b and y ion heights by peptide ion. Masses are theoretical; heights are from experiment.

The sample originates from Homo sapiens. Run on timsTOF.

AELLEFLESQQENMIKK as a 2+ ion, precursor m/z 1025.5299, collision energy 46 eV
314.171 407 b(3)
388.292 849 y(3)
556.298 663 b(5)
633.375 999 y(5)
703.366 389 b(6)
816.450 310 b(7)
945.493 628 b(8)
1018.535 796 y(8)
1032.525 362 b(9)
1347.694 345 y(11)

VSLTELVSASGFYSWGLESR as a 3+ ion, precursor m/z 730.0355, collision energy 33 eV
374.193 302 y(6)^2
391.194 918 y(3)
504.278 599 y(4)
561.299 313 y(5)
572.775 486 y(9)^2
834.410 999 y(7)
894.434 292 y(16)^2
1201.564 351 y(10)

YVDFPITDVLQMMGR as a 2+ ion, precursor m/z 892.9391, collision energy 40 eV
263.139 263 b(2)
363.181 607 y(3)
378.166 647 b(3)
494.221 303 y(4)
525.234 474 b(4)
622.280 999 y(5)
622.287 681 b(5)
735.364 326 y(6)
735.371 185 b(6)
834.432 270 y(7)
836.419 240 b(7)
949.459 400 y(8)
951.446 351 b(8)
1050.507 396 y(9)
1050.514 429 b(9)
1163.591 196 y(10)
1163.598 107 b(10)
1260.644 681 y(11)
1291.657 207 b(11)
1407.712 266 y(12)
1422.697 233 b(12)
1522.739 85 y(13)

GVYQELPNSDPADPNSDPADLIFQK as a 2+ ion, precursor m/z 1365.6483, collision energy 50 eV
422.240 733 y(3)
690.346 540 b(6)
763.435 524 y(6)
787.398 999 b(7)
931.525 540 y(8)
988.473 596 b(9)
1103.500 427 b(10)
1247.627 596 y(11)
1344.679 370 y(12)
1386.617 242 b(13)
1627.796 322 y(15)

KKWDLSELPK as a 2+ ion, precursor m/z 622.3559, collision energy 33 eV
244.166 999 y(2)
257.197 430 b(2)
357.250 404 y(3)
443.277 774 b(3)
558.303 331 b(4)
573.324 450 y(5)
671.388 973 b(5)
686.408 655 y(6)
758.420 423 b(6)
801.435 873 y(7)
887.462 245 b(7)
987.515 615 y(8)
1000.546 476 b(8)
1097.599 218 b(9)
1115.609 384 y(9)

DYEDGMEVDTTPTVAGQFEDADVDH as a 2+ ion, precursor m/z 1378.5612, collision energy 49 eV
271.104 999 y(2)
485.199 375 y(4)
556.236 257 y(5)
671.263 345 y(6)
711.229 287 b(6)
800.306 624 y(7)
840.272 617 b(7)
939.340 470 b(8)
947.374 257 y(8)
1132.454 705 y(10)
1155.415 309 b(10)
1256.462 632 b(11)
1302.560 962 y(12)
1500.660 632 y(14)
1601.708 257 y(15)

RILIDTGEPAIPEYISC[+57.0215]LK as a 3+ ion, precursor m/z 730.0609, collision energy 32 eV
420.228 227 y(3)
496.361 237 b(4)
498.280 380 b(9)^2
505.255 707 y(8)^2
507.260 305 y(4)
533.798 999 b(10)^2
561.797 279 y(9)^2
590.340 360 b(11)^2
611.388 169 b(5)
620.344 104 y(5)
638.867 282 b(12)^2
645.842 967 y(11)^2
712.435 221 b(6)
769.457 224 b(7)
783.407 224 y(6)
841.462 285 b(15)^2
884.978 305 b(16)^2
898.499 347 b(8)
912.450 279 y(7)
1009.502 795 y(8)
1066.589 856 b(10)
1122.586 175 y(9)
1179.673 162 b(11)
1193.623 208 y(10)
1290.676 311 y(11)

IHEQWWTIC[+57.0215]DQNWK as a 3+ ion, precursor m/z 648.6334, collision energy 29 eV
251.150 798 b(2)
333.192 440 y(2)
380.193 299 b(3)
440.709 212 b(6)^2
447.235 326 y(3)
482.221 407 y(7)^2
491.233 630 b(7)^2
508.251 244 b(4)
575.294 337 y(4)
690.321 342 y(5)
694.331 386 b(5)
806.354 597 b(12)^2
850.351 668 y(6)
880.410 489 b(6)
899.394 999 b(13)^2
963.435 635 y(7)
981.458 190 b(7)
1064.483 201 y(8)
1250.562 315 y(9)

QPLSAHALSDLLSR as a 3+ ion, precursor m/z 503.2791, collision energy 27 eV
262.151 797 y(2)
375.235 397 y(3)
402.235 359 y(7)^2
488.319 854 y(4)
497.272 999 b(5)
506.283 435 y(9)^2
541.801 503 y(10)^2
585.317 789 y(11)^2
603.346 278 y(5)
641.859 599 y(12)^2
690.378 633 y(6)
690.386 831 y(13)^2
803.462 431 y(7)
874.499 454 y(8)
905.484 198 b(9)
1169.627 294 y(11)

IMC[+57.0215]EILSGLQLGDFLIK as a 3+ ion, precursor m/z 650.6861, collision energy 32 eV
534.205 999 b(4)
635.376 733 y(5)
647.289 766 b(5)
692.398 958 y(6)
805.482 325 y(7)
853.463 708 y(15)^2
904.427 749 b(8)
1103.646 774 y(10)
1190.678 316 y(11)